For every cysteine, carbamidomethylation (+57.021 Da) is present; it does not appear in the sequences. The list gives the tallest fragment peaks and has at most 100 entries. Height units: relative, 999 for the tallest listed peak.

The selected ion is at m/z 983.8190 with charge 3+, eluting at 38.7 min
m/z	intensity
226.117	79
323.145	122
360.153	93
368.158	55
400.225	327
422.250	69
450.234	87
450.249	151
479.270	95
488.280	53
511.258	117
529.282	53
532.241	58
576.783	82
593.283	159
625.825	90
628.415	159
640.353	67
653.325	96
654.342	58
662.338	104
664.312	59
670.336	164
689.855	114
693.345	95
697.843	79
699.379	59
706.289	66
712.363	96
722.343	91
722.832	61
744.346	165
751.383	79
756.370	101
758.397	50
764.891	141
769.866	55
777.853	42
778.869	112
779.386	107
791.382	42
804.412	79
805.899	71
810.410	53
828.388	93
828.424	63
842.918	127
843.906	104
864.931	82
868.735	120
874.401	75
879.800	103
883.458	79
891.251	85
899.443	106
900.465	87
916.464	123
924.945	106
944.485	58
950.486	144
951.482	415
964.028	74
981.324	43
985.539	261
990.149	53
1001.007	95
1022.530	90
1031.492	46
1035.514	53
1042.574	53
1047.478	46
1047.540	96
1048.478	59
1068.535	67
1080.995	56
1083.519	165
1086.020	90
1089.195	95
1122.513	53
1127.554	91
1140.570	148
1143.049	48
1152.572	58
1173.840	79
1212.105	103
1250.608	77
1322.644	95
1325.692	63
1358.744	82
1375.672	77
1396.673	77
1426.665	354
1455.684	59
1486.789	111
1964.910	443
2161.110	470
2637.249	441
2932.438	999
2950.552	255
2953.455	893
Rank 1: ALQHGYFTEHGTTLAGLMANHGIEPQR, very high
Chemical formula: C129H197N39O39S | Monoisotopic mass: 2948.4352 Da | Mass error: +0.0 ppm | Matched intensity: 28% | Cleavages seen: 16 of 26 | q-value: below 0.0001 | Organism: Caulobacter vibrioides | Precursor neutral mass: 2948.435 Da | Residues the ladder does not order: A1-Q3, G5-Y6, F7-E9, G11-T12, N20-H21, G22-I23, P25-R27
What each peak is: 2637.249 [y24], 1426.665 [b13-NH3], 400.225 [y3], 670.336 [b6], 450.249 [b4], 1140.570 [y21++], 950.486 [y8], 842.918 [b16++], 323.145 [internal QHG], 511.258 [y9++], 778.869 [b14++], 899.443 [b17++], 653.325 [y12-NH3++], 1322.644 [y12], 722.343 [b13++], 576.783 [y10++], 804.412 [y15++], 883.458 [y17++], 1250.608 [y23++], 1375.672 [y13-H2O], 805.899 [b15-NH3++], 422.250 [a4], 699.379 [y6], 1048.478 [b9 isotope], 1152.572 [y10], 368.158 [internal GYF], 769.866 [b14-H2O++], 529.282 [y4], 1047.478 [b9]

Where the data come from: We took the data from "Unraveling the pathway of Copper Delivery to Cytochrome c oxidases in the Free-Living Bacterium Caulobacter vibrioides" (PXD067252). Source organism: Caulobacter vibrioides NA1000. The peptides come from proteins digested with trypsin. Data were collected on timsTOF Pro.